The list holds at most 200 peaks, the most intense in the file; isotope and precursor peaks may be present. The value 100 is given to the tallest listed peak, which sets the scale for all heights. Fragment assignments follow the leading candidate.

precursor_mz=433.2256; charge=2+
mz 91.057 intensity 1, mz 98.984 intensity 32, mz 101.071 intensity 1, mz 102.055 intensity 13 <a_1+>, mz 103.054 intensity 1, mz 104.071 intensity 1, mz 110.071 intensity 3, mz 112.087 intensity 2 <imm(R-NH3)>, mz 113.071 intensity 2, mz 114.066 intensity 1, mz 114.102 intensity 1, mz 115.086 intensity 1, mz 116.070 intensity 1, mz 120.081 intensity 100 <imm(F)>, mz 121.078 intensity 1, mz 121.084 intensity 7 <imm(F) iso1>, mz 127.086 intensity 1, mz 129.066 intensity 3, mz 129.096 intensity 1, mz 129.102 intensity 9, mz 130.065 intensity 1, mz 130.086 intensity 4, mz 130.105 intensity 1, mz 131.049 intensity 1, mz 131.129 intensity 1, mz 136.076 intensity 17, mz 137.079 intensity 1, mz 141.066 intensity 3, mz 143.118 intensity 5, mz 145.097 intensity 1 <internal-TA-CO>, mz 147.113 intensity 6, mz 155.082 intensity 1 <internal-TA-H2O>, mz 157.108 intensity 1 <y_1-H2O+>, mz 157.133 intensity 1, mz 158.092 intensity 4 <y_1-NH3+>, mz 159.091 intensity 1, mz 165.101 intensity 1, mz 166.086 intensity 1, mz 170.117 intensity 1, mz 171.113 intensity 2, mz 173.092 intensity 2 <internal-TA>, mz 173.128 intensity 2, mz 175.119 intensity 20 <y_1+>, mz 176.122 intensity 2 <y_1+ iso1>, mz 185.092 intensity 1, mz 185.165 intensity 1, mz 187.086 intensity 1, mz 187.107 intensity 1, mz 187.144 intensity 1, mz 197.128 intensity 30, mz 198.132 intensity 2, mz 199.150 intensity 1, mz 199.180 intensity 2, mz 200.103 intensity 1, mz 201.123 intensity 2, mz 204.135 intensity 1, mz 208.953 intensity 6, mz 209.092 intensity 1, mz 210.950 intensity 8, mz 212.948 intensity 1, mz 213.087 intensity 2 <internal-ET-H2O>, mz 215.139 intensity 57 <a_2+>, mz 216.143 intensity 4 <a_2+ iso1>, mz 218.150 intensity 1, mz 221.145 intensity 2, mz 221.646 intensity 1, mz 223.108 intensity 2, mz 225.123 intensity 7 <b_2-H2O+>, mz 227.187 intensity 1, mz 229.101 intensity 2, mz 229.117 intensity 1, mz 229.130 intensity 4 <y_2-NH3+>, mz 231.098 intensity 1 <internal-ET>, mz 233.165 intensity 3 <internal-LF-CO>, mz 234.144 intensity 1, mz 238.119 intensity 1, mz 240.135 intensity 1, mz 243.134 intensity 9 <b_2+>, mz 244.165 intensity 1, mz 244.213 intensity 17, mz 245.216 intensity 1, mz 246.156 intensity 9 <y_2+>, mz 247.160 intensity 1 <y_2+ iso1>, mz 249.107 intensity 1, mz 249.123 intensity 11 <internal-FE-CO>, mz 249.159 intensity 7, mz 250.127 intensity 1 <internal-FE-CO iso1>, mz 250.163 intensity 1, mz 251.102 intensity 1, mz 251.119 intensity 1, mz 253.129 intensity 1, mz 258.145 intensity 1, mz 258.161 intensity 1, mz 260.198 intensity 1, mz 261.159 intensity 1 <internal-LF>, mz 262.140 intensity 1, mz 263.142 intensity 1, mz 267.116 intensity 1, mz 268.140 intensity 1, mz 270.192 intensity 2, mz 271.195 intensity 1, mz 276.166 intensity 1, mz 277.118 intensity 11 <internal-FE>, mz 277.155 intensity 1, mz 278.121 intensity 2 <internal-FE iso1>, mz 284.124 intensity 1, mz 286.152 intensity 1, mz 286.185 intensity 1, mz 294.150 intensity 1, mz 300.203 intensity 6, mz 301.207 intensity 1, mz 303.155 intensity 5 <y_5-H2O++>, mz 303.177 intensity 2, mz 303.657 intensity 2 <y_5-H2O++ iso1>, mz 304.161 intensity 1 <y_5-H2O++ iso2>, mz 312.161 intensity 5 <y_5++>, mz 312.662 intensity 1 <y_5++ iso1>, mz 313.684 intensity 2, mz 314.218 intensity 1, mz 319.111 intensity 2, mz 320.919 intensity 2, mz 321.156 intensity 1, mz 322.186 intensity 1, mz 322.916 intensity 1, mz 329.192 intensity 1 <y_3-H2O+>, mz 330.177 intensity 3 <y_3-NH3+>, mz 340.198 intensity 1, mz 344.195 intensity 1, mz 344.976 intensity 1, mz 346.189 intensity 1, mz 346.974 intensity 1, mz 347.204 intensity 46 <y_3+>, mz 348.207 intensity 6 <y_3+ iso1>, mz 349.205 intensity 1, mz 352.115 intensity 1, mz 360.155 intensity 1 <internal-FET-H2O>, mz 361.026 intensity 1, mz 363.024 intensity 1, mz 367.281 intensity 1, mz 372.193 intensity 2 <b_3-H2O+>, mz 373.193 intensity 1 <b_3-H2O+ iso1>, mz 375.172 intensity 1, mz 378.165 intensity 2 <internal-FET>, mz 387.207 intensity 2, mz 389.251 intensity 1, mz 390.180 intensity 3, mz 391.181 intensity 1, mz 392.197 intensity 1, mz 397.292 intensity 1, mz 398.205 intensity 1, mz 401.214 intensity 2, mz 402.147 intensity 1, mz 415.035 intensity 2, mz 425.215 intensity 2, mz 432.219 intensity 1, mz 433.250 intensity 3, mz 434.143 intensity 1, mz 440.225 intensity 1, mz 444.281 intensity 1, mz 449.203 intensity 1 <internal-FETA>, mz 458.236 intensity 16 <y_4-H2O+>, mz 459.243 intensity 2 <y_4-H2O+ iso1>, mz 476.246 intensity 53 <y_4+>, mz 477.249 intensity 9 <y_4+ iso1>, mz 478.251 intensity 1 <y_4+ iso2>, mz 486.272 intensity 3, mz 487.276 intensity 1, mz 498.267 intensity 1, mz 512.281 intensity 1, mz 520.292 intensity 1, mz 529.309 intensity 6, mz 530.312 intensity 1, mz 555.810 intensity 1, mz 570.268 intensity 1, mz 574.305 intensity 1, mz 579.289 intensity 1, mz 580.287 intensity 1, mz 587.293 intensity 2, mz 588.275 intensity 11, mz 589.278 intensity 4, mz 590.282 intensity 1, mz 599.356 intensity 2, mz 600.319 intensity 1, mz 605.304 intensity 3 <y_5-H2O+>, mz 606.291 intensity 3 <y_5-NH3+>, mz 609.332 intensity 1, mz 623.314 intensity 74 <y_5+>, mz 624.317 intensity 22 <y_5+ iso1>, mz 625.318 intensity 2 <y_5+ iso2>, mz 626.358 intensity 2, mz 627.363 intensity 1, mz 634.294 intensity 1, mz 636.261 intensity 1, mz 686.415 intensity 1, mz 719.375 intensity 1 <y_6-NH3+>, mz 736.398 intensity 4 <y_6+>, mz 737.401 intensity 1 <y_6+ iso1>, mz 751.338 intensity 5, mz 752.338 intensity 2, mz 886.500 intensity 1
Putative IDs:
1. ELFETAR	0.99
PTMs: none
Elemental formula: C38H60N10O13
Intensity explained: 63%
Cleavages seen: 6 of 6
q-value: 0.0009
Source protein: Vacuolar sorting protein VPS4, putative (EHI_118900, C4LYN8)
Residues: 194-200
Order not shown by the fragments: none

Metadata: The sample originates from Entamoeba histolytica HM-1:IMSS. Cleaved with trypsin. These spectra were measured on Orbitrap Fusion Lumos.